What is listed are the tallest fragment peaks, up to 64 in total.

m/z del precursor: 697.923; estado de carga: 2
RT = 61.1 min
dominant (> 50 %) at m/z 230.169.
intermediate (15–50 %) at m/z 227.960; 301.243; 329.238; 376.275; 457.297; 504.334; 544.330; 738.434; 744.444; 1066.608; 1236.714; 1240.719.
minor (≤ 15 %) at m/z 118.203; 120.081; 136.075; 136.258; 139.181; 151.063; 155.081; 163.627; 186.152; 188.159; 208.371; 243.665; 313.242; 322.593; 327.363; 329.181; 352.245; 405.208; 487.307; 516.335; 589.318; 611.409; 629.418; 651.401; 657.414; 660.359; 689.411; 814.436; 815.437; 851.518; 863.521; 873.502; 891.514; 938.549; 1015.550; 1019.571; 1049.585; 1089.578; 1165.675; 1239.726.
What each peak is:
y1 +K[TMT6plex]: 376.275
y2 +Q: 504.334
y3 +F: 651.401
y4 +S: 738.434
y5 +L: 851.518
y6 +S: 938.549
y7 +Q: 1066.608
b1 +[TMT6plex]-V: 329.238
b2 +Q: 457.297
b3 +S: 544.330
b4 +L: 657.414
b5 +S: 744.444
b6 +F: 891.514
b7 +Q: 1019.571
y2-NH3: 487.307
y7-NH3: 1049.585
b6-H2O: 873.502
a1: 301.243
a3: 516.335
a4: 629.418
a6: 863.521
precursor-NH3 2+: 689.411
internal-QSL: 329.181
Imm-F: 120.081
tag ion: 230.169
First choice: [TMT6plex]-VQSLSFQK[TMT6plex]
Match probability: 0.99
PTMs: a TMT 6/10/11-plex tag on the N-terminus and a TMT 6/10/11-plex tag on K8 | Chemical formula: C58[13C]8H109N13[15N]2O17 | Monoisotopic mass: 1393.8335 Da | Bond coverage: 7 of 7 | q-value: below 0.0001 | Residues whose order the peaks leave open: none

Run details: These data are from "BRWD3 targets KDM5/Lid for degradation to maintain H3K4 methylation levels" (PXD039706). Biological source: Drosophila melanogaster. Conditions of this sample: material: embryos; time: 18-24 h after egg laying; extract: anti-HA immunoprecipitation; mixed conditions: BRWD3-HA IP and Oregon-R control IP, 3 replicates each. Protease used: trypsin. Setup: Orbitrap Fusion, HCD.